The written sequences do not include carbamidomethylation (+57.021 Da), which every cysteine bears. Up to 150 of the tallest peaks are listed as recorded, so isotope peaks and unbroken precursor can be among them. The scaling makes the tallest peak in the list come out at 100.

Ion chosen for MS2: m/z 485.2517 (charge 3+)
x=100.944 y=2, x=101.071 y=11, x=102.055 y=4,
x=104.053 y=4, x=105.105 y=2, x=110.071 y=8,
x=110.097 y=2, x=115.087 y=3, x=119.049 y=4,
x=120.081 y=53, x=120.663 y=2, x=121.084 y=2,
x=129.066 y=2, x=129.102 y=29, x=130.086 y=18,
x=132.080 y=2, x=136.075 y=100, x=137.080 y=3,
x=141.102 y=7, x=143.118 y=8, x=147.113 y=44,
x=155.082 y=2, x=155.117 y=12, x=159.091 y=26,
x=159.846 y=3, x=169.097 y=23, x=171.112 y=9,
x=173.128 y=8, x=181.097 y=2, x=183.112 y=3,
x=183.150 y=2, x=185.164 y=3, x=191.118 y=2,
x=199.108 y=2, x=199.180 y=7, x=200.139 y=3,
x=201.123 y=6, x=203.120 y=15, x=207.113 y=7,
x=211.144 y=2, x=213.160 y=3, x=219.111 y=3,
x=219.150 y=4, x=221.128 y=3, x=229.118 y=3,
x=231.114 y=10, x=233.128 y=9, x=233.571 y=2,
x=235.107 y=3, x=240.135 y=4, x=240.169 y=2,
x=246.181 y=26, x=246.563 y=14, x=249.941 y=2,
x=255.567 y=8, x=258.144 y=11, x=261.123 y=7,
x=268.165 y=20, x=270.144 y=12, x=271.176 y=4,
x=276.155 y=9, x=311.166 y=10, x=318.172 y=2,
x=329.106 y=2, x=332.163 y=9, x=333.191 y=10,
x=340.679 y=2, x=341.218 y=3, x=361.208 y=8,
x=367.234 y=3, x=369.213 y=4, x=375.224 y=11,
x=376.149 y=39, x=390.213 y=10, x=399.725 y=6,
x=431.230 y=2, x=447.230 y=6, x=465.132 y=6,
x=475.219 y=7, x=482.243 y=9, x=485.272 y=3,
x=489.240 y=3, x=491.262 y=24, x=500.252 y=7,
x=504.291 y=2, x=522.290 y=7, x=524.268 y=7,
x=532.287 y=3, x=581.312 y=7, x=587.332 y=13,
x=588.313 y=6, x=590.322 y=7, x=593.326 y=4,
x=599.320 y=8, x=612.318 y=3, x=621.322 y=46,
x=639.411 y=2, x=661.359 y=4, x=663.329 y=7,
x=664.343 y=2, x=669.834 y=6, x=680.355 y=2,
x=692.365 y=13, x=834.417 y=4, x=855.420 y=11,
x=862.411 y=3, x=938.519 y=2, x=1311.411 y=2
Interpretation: VMTPAVYAPYDVK
Reliability: almost certain, 99%
Runners-up: nothing close
Mods: none; Chemical formula: C68H104N14O19S; Cleavages seen: 10 of 12; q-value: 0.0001; Source protein: Neural cell adhesion molecule L1-like protein (CHL1, O00533); Position in protein: 772-784; Taxon: Homo sapiens; Precursor neutral mass: 1452.733 Da
Ions assigned: 104.053 is immonium M; 129.102 is y1-H2O; 130.086 is y1-NH3; 136.075 is immonium Y; 137.080 is immonium Y 13C; 147.113 is y1; 203.120 is a2; 231.114 is b2; 246.181 is y2; 268.165 is internal PAV; 270.144 is internal TPA; 311.166 is y5++; 332.163 is b3; 361.208 is y3; 369.213 is internal TPAV; 376.149 is internal PYD; 431.230 is internal PAVY; 475.219 is internal PYDV; 482.243 is b5-H2O; 500.252 is b5; 524.268 is y4; 581.312 is b6-H2O; 599.320 is b6; 612.318 is y11++; 621.322 is y5; 692.365 is y6; 855.420 is y7

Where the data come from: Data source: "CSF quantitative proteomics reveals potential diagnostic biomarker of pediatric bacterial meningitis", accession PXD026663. Derived from Homo sapiens. Sample conditions: material: cerebrospinal fluid. Proteolytic enzyme: trypsin. Acquired on Q Exactive. Peaks come from MaxQuant's processed lists, in which most multiply charged fragments are given as 1+.